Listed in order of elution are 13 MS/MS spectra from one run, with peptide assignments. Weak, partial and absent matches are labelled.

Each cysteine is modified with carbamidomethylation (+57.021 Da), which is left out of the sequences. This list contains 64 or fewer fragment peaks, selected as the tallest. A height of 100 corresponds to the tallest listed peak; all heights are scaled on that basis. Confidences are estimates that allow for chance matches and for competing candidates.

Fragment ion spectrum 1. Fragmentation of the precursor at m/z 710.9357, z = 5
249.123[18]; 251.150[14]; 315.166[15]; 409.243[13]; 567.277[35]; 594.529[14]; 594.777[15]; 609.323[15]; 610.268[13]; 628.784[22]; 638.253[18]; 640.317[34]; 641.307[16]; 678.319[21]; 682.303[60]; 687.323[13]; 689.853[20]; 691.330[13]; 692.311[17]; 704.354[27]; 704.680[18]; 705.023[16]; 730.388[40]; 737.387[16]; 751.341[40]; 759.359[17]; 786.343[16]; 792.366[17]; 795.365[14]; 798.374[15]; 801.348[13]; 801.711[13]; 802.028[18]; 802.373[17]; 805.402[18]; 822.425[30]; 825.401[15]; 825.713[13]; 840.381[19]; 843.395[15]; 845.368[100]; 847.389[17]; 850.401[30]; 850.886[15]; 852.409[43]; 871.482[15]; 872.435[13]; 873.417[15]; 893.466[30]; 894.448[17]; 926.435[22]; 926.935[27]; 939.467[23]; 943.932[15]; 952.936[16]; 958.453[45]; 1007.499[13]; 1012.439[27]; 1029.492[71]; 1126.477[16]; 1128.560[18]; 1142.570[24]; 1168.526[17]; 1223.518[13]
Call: EQSQHCKPAAHVTDISDKECVVALYDYQEK selected as M+2
Reliability: highly likely, 90%
Modifications: only the fixed ones; Calculated mass: 3547.6348 Da; Residues the ladder does not order: E1-V12, T13-D14, I15-D17, E19-V21, Y27-K30
Ions assigned: 567.277 = y4, 682.303 = y5, 845.368 = y6, 958.453 = y7, 1029.492 = y8, 1128.560 = y9, 687.323 = b12++, 795.365 = b14++, 952.936 = b17++, 678.319 = b18+++, 628.784 = b11-H2O++, 843.395 = b15-NH3++, 943.932 = b17-H2O++

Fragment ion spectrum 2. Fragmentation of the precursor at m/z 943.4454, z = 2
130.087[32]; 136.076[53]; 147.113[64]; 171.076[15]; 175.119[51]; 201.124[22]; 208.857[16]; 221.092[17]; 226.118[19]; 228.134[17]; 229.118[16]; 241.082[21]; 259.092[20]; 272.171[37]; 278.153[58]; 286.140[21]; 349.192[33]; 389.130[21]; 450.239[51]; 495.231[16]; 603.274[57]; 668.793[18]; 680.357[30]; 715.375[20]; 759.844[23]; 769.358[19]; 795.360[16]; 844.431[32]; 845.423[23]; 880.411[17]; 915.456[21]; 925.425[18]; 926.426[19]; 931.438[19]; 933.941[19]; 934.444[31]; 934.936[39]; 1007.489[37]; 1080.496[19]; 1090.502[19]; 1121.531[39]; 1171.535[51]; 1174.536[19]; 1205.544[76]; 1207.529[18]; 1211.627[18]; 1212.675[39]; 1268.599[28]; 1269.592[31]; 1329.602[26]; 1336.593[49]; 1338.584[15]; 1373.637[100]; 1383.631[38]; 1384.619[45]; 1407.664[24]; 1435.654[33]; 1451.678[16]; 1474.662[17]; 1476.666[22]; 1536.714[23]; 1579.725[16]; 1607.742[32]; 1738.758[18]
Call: IAEQAERYEDMVTAMK selected as M+1
Reliability: highly likely, 90%
Modifications: none; Calculated mass: 1883.8757 Da; Residues the ladder does not order: I1-E9
Ions assigned: 147.113 = y1, 278.153 = y2, 349.192 = y3, 450.239 = y4, 680.357 = y6, 795.360 = y7, 1090.502 = b9, 1205.544 = b10, 603.274 = b10++, 1336.593 = b11, 668.793 = b11++, 1435.654 = b12, 1536.714 = b13, 1607.742 = b14, 1738.758 = b15, 130.087 = y1-NH3, 759.844 = b13-H2O++, 1407.664 = a12, 933.941 = prec-H2O++, 934.444 = prec-NH3++, 136.076 = Imm-Y

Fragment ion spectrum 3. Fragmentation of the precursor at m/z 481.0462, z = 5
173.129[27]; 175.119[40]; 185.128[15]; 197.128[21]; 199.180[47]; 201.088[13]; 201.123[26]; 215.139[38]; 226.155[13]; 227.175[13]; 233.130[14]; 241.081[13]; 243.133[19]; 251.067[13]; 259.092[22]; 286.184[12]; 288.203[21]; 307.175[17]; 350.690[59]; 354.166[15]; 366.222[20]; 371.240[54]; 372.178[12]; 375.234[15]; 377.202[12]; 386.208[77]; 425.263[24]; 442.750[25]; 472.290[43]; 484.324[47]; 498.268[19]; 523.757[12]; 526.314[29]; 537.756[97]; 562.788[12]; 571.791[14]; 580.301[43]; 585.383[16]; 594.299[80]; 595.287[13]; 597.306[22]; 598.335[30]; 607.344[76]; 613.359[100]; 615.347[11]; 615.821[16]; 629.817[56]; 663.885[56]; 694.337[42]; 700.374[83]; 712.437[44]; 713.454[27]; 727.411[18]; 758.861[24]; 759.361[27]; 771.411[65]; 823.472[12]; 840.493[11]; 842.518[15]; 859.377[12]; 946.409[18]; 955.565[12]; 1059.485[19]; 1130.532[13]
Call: KSLESERDELAEELASSTHLR selected as M+1
Reliability: almost certain, 99%
Modifications: none; Calculated mass: 2399.1928 Da; Residues the ladder does not order: K1-E9
Ions assigned: 175.119 = y1, 288.203 = y2, 425.263 = y3, 526.314 = y4, 307.175 = y5++, 700.374 = y6, 350.690 = y6++, 771.411 = y7, 386.208 = y7++, 442.750 = y8++, 571.791 = y10++, 537.756 = b9++, 594.299 = b10++, 629.817 = b11++, 694.337 = b12++, 758.861 = b13++, 377.202 = y7-H2O++, 498.268 = y9-H2O++, 562.788 = y10-H2O++, 173.129 = int(SL-CO), 185.128 = int(LA), 201.088 = int(AE), 201.123 = int(SL), 215.139 = int(LE-CO), 241.081 = int(EE-H2O), 243.133 = int(LE), 259.092 = int(EE), 354.166 = int(EEL-H2O), 372.178 = int(EEL), 759.361 = b13++ isotope

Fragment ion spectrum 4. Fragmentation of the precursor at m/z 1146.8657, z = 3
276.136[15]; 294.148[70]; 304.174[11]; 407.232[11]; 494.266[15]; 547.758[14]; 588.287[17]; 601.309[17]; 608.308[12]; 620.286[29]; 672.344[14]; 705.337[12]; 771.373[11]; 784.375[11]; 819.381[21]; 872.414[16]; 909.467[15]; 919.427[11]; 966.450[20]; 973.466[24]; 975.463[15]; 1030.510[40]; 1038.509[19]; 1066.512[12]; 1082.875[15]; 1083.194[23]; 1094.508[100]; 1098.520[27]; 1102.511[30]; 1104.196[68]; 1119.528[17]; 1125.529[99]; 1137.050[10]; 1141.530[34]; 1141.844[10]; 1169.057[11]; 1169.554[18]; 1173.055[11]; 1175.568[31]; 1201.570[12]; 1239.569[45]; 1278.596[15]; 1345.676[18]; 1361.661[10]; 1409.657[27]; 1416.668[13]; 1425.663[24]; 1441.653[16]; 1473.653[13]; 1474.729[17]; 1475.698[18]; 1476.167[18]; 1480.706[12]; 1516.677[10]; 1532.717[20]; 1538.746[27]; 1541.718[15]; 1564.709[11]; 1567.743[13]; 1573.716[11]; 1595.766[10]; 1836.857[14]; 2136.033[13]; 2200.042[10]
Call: FRAPEAMFQPSFLGM(+31.99)ESAGIHETTYNSIM(+15.99)K
Reliability: less likely, 35%
Competing matches: FRAPEAM(+31.99)FQPSFLGMESAGIHETTYNSIM(+15.99)K (less likely, 25%)
Ions assigned (best match): 294.148 = y2, 407.232 = y3, 494.266 = y4, 608.308 = y5, 771.373 = y6, 872.414 = y7, 973.466 = y8, 1102.511 = y9, 1239.569 = y10, 620.286 = y10++, 1480.706 = y13, 1567.743 = y14, 784.375 = y14++, 304.174 = b2, 601.309 = b5, 672.344 = b6, 1175.568 = b10, 588.287 = b10++, 1409.657 = b12, 705.337 = b12++, 2200.042 = b20, 1169.057 = b21++, 1516.677 = b27++, 276.136 = y2-H2O, 909.467 = y8-CH4SO, 1038.509 = y9-CH4SO, 1345.676 = y12-CH4SO, 1564.709 = b28-NH3++, 1125.529 = prec-CH4SO+++, 1169.554 = b21++ isotope

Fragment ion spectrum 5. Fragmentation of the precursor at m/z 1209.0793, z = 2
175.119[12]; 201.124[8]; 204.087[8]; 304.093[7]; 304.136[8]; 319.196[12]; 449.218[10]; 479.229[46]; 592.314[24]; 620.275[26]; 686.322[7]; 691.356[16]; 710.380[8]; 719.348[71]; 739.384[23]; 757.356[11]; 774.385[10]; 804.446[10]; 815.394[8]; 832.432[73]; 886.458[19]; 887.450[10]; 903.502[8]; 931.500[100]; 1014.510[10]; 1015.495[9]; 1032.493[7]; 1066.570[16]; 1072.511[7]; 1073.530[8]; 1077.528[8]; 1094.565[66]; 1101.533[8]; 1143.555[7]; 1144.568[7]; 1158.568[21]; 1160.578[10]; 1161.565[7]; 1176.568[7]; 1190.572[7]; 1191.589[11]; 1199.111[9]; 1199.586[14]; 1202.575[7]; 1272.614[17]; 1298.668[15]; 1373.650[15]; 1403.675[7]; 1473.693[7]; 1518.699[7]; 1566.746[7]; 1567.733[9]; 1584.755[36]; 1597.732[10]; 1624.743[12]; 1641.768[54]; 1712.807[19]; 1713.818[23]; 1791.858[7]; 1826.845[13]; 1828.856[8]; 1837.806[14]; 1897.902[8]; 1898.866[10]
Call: GILSM(+15.99)ANAGPNTNGSQFFICTAK selected as M+2
Reliability: almost certain, 99%
Modifications: oxidation on M5; Calculated mass: 2414.1359 Da; Residues the ladder does not order: G1-M5, P10-N11, T21-K23
Ions assigned: 319.196 = y3, 479.229 = y4, 592.314 = y5, 739.384 = y6, 886.458 = y7, 1014.510 = y8, 1101.533 = y9, 1158.568 = y10, 1272.614 = y11, 1373.650 = y12, 1584.755 = y14, 1641.768 = y15, 1712.807 = y16, 1826.845 = y17, 1897.902 = y18, 774.385 = b8, 1143.555 = b12, 201.124 = y2-NH3, 1566.746 = y14-H2O, 1567.733 = y14-NH3, 1624.743 = y15-NH3, 686.322 = b7-NH3, 710.380 = b8-CH4SO, 757.356 = b8-NH3, 1144.568 = b12 isotope, 1713.818 = y16 isotope

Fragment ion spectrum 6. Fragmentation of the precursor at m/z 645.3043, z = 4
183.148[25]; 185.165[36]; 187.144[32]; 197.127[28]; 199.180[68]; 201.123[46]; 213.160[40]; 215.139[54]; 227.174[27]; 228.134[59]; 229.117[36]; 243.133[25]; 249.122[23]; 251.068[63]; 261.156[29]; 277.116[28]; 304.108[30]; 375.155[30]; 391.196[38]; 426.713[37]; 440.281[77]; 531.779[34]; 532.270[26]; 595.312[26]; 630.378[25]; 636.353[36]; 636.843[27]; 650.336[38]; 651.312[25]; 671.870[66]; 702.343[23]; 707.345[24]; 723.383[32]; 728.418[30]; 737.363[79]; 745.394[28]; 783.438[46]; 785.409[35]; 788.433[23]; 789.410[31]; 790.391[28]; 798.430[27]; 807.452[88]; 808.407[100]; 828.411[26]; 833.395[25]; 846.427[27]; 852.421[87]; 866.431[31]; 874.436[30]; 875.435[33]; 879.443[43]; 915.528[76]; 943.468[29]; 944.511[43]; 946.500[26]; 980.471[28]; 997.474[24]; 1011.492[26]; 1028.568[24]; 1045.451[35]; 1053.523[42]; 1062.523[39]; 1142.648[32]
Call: LNYVALDFEQEM(+15.99)QTAASSSSLEK selected as M+1
Reliability: more likely than not, 70%
Competing matches: LNYVALDFEQ(+0.98)EM(+15.99)QTAASSSSLEK (less likely, 10%); LNYVALDFEQEM(+15.99)Q(+0.98)TAASSSSLEK (less likely, 10%)
Ions assigned (best match): 650.336 = y6, 737.363 = y7, 808.407 = y8, 879.443 = y9, 980.471 = y10, 228.134 = b2, 391.196 = b3, 789.410 = b7, 790.391 = y8-H2O

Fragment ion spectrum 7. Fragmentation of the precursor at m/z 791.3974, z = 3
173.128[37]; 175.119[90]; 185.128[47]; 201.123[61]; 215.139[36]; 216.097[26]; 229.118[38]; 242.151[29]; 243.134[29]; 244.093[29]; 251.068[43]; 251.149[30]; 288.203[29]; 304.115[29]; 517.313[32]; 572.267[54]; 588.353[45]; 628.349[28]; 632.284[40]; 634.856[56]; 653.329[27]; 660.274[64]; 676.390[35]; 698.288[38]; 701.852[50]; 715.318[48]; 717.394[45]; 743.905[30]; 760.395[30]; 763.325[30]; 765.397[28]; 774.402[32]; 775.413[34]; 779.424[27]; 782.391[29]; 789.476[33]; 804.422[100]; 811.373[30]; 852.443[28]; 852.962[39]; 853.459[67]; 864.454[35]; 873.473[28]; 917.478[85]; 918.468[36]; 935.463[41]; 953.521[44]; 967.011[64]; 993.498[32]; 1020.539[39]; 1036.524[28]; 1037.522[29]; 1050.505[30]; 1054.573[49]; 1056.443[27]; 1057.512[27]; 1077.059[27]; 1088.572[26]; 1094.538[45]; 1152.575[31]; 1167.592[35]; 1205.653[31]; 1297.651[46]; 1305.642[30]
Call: LDDAKEDSYKDSTLIM(+15.99)QLLR selected as M+2
Reliability: highly likely, 85%
Modifications: oxidation on M16; Calculated mass: 2369.1784 Da; Residues the ladder does not order: L1-D2, D3-K10, D11-L18
Ions assigned: 175.119 = y1, 288.203 = y2, 1205.653 = y10, 229.118 = b2, 201.123 = a2

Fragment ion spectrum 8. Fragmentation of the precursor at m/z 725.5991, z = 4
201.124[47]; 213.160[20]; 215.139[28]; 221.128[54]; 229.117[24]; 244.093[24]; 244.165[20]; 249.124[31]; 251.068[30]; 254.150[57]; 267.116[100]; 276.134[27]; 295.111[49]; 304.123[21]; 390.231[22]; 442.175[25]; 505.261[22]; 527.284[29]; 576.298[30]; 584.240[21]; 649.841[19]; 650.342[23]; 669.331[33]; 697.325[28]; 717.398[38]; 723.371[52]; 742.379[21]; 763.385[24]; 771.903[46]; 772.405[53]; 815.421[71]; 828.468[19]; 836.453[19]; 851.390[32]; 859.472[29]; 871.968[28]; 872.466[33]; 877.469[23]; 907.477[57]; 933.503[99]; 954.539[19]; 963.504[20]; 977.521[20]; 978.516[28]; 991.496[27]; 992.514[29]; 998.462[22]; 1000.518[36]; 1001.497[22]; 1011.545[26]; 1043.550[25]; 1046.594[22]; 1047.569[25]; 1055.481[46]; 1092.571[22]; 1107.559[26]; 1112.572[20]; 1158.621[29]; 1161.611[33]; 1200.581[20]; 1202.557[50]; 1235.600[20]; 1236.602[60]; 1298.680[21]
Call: MYFQDQSGQAISPFHDIPLFADKDK selected as M+1
Reliability: highly likely, 90%
Modifications: none; Calculated mass: 2897.3694 Da; Residues the ladder does not order: M1-Y2, Q4-D5, S7-Q9, P13-F14, K23-K25
Ions assigned: 390.231 = y3, 505.261 = y4, 576.298 = y5, 723.371 = y6, 836.453 = y7, 933.503 = y8, 1046.594 = y9, 1161.611 = y10, 1298.680 = y11, 649.841 = y11++, 771.903 = y13++, 815.421 = y14++, 871.968 = y15++, 907.477 = y16++, 1043.550 = y19++, 1107.559 = y20++, 295.111 = b2, 442.175 = b3, 763.385 = y13-NH3++, 991.496 = y18-NH3++, 267.116 = a2, 650.342 = y11++ isotope, 772.405 = y13++ isotope, 872.466 = y15++ isotope

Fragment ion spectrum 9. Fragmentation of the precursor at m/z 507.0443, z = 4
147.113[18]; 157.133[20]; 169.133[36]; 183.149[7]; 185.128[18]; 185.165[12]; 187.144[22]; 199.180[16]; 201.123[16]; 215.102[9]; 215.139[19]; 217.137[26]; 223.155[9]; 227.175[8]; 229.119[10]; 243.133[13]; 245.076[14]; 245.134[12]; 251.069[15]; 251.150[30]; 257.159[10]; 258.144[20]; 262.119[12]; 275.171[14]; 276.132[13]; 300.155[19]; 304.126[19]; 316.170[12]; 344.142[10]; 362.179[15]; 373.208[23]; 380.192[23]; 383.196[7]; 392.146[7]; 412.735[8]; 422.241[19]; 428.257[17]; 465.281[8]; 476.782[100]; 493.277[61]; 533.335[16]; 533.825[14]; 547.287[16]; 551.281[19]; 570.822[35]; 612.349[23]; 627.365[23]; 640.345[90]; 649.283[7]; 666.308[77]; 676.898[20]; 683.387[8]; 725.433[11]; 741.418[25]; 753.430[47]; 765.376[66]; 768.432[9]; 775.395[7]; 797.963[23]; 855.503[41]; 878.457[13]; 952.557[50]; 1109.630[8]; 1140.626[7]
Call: LMALLEVISGERLPKPEK selected as M+2
Reliability: almost certain, 99%
Modifications: none; Calculated mass: 2022.1547 Da; Residues the ladder does not order: L1-M2, S9-K15, P16-E17
Ions assigned: 147.113 = y1, 373.208 = y3, 1140.626 = y10, 570.822 = y10++, 627.365 = y11++, 676.898 = y12++, 741.418 = y13++, 797.963 = y14++, 245.134 = b2, 316.170 = b3, 258.144 = y2-H2O, 952.557 = b9-H2O, 753.430 = b14-NH3++, 217.137 = a2

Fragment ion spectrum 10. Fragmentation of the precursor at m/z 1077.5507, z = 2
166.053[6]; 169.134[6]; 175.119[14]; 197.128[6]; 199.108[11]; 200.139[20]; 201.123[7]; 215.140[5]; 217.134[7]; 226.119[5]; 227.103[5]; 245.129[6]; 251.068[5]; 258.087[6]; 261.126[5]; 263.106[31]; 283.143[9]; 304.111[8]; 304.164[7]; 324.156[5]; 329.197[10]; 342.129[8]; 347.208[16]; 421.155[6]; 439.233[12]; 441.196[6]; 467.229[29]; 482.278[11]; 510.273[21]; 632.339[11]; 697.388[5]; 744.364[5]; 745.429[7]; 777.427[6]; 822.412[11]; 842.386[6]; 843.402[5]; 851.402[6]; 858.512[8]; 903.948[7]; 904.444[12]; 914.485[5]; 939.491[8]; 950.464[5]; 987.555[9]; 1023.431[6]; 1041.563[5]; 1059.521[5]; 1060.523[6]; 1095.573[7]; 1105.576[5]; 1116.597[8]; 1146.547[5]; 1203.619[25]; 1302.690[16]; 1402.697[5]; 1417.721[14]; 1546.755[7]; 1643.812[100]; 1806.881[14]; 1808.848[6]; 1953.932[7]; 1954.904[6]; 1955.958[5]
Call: AKFYPEDVSEELIQEVTR selected as M+1
Reliability: almost certain, 99%
Modifications: none; Calculated mass: 2152.0688 Da; Residues the ladder does not order: A1-K2, Q14-T17
Ions assigned: 175.119 = y1, 632.339 = y5, 745.429 = y6, 858.512 = y7, 987.555 = y8, 1116.597 = y9, 1203.619 = y10, 1302.690 = y11, 1417.721 = y12, 1546.755 = y13, 1643.812 = y14, 822.412 = y14++, 1806.881 = y15, 903.948 = y15++, 1953.932 = y16, 200.139 = b2, 347.208 = b3, 510.273 = b4, 851.402 = b7, 950.464 = b8, 329.197 = b3-H2O, 482.278 = a4, 199.108 = int(PE-CO), 201.123 = int(VT), 227.103 = int(PE), 261.126 = int(YP), 342.129 = int(PED), 439.233 = int(KFY), 441.196 = int(PEDV), 904.444 = y15++ isotope

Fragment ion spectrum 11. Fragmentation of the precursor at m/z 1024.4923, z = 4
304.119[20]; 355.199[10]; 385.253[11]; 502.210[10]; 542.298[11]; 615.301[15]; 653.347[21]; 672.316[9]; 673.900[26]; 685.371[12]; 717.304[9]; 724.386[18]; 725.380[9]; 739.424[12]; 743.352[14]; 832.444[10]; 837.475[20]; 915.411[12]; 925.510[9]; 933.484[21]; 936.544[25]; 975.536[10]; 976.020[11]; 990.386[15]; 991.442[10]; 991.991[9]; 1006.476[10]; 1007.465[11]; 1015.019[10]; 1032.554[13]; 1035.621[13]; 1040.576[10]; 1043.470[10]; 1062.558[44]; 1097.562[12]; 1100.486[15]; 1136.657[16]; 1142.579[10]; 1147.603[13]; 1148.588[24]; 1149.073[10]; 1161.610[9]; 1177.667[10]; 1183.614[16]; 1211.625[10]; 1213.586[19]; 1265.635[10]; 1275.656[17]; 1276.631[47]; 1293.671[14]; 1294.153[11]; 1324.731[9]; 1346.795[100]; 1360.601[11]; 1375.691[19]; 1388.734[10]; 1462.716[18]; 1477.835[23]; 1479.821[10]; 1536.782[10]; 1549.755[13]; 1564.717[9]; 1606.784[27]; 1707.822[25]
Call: KEEDIGAGDQGLM(+15.99)FGYATDETEELMPLTVVLAHNLNR selected as M+2
Reliability: almost certain, 99%
Modifications: oxidation on M13; Calculated mass: 4091.9456 Da; Residues the ladder does not order: K1-D4, G8-D9, A17-T18, D19-E20, T21-L24, P26-L27, H33-R37
Ions assigned: 653.347 = y5, 724.386 = y6, 837.475 = y7, 936.544 = y8, 1035.621 = y9, 1136.657 = y10, 1346.795 = y12, 673.900 = y12++, 1477.835 = y13, 739.424 = y13++, 975.536 = y17++, 1097.562 = y19++, 1183.614 = y21++, 1293.671 = y23++, 502.210 = b4, 615.301 = b5, 672.316 = b6, 743.352 = b7, 915.411 = b9, 1043.470 = b10, 1100.486 = b11, 1213.586 = b12, 1360.601 = b13, 1564.717 = b15

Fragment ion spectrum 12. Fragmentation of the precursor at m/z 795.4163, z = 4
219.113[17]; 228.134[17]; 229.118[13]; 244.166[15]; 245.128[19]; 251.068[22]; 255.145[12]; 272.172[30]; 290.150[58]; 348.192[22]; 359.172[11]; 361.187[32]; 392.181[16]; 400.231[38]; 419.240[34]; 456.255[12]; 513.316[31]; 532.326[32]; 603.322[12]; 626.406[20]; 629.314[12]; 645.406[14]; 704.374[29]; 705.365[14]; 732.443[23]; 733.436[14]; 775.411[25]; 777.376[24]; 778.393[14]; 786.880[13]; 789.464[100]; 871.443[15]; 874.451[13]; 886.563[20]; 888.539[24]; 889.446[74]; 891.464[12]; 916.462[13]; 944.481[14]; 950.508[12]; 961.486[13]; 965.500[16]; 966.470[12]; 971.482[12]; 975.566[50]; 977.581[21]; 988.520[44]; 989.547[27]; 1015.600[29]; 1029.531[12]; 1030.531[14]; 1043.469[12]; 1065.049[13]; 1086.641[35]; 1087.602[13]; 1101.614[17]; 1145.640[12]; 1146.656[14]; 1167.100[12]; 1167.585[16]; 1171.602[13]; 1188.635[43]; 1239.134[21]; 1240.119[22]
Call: AAFALGGLGSGFAQDREELVSLVNATFAHTK selected as M+1
Reliability: almost certain, 99%
Modifications: none; Calculated mass: 3176.6255 Da; Residues the ladder does not order: A1-F3, L5-L8, G9-S10, G11-F12, D15-V20, A28-K31
Ions assigned: 456.255 = y4, 603.322 = y5, 704.374 = y6, 775.411 = y7, 889.446 = y8, 988.520 = y9, 1101.614 = y10, 1188.635 = y11, 965.500 = y17++, 1029.531 = y18++, 1065.049 = y19++, 1167.100 = y21++, 778.393 = y21+++, 1239.134 = y23++, 290.150 = b3, 361.187 = b4, 871.443 = y8-H2O, 971.482 = y9-NH3, 1171.602 = y11-NH3, 228.134 = int(LGG)

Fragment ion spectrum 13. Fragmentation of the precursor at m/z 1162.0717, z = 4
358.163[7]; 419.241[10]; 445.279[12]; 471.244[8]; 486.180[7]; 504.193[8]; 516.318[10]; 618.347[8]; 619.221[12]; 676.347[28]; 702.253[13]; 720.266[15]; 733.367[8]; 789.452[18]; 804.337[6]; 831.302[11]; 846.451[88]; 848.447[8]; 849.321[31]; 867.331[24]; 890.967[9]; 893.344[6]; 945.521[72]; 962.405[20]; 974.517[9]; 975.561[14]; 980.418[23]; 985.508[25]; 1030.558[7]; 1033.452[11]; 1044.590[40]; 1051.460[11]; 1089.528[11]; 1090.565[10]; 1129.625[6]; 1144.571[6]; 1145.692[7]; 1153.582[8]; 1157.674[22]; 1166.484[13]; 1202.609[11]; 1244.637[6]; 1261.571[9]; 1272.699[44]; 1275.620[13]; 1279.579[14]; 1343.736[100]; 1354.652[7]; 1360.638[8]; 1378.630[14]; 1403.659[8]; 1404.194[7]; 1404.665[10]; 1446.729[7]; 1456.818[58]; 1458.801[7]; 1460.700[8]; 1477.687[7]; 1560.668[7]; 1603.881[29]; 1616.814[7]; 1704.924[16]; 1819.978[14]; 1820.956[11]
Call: ILEDLGAQMEEALILDNKYTEHSTVDLAQQWDQLDQLAMR selected as M+1
Reliability: about even, 50%
Ions assigned: 618.347 = y5, 733.367 = y6, 846.451 = y7, 974.517 = y8, 1089.528 = y9, 1275.620 = y10, 1403.659 = y11, 471.244 = b4, 1404.665 = y11 isotope

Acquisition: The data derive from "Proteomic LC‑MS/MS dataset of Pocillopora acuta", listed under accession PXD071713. Organism: Pocillopora acuta. Recorded for this sample: material: whole larvae (pool of 10); time: planula larva. Enzymatic digestion was performed using trypsin. Data were collected with HCD fragmentation on Q Exactive HF.